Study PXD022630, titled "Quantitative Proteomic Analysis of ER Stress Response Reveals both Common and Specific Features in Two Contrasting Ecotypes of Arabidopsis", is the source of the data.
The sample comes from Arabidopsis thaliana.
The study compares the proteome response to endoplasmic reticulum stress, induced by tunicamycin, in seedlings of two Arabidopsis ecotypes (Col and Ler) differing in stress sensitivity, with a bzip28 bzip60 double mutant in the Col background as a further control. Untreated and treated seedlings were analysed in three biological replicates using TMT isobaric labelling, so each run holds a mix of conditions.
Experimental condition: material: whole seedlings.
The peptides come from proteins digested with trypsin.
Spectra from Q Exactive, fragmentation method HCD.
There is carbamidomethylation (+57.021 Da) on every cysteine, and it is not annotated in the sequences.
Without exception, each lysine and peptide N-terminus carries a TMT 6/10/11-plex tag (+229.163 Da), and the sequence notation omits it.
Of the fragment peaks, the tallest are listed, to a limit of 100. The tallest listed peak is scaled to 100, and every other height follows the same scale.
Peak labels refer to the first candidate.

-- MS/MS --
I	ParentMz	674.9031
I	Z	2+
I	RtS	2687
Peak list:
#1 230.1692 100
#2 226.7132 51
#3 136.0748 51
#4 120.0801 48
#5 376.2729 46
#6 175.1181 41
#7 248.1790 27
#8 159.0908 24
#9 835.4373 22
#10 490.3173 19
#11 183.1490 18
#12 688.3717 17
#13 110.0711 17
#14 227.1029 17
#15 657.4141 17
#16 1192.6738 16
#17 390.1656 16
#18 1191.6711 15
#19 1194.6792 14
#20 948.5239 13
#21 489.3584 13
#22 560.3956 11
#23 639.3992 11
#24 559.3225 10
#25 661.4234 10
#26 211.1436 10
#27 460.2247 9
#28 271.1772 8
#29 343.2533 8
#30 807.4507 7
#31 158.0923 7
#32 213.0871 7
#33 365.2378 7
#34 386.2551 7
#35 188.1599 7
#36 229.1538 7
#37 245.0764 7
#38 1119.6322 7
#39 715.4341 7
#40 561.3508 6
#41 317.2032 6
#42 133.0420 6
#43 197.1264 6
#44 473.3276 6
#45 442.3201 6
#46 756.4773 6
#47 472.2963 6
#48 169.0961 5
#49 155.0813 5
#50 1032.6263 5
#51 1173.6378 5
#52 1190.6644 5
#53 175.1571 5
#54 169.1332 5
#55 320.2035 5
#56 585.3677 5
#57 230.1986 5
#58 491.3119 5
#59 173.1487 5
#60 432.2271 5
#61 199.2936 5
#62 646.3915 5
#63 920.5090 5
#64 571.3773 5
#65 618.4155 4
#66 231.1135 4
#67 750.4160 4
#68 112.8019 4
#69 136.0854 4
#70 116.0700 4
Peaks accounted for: 175.1181 y1, 661.4234 y5, 1032.6263 y8, 317.2032 b1, 559.3225 b3, 688.3717 b4, 835.4373 b5, 948.5239 b6, 158.0923 y1-NH3, 271.1772 y2-NH3, 807.4507 a5, 120.0801 F immonium, 230.1692 cleaved tag
Proposed peptide: SIEEFLLLR, probability 0.99
Modifications: only the fixed ones | Chemical formula: C60[13C]4H106N13[15N]O17 | Precursor mass error: -3.6 ppm | Bonds covered: 6 of 8 | Residues the ladder does not order: I2-E3